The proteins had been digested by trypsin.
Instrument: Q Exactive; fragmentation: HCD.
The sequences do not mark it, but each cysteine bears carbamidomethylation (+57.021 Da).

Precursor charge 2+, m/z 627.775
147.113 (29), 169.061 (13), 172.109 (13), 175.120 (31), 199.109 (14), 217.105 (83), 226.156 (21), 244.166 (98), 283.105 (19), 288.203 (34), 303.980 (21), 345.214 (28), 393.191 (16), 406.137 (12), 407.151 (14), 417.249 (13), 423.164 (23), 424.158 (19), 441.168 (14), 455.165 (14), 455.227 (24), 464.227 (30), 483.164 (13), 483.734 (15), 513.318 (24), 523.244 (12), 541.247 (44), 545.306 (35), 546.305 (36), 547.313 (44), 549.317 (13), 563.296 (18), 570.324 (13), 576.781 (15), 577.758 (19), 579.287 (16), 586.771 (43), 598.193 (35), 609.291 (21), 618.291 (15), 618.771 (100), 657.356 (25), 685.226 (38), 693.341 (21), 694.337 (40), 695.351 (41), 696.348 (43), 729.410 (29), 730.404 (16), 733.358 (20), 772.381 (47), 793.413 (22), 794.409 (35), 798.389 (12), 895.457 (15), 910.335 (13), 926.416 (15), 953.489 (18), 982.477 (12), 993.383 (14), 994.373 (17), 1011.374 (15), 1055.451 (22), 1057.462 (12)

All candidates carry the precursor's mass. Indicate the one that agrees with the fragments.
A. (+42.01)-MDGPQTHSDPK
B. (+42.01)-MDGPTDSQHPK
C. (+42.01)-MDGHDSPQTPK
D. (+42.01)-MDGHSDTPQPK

Candidate C: (+42.01)-MDGHDSPQTPK.

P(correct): 99%
Explained peaks: 147.11 = y1, 226.16 = y2-H2O, 244.17 = y2, 345.21 = y3, 455.23 = y8++, 483.16 = b4, 483.73 = y9++, 541.25 = y10++, 570.32 = y5, 598.19 = b5, 618.77 = precursor-H2O++, 657.36 = y6, 685.23 = b6, 772.38 = y7, 910.34 = b8, 993.38 = b9-H2O, 1011.37 = b9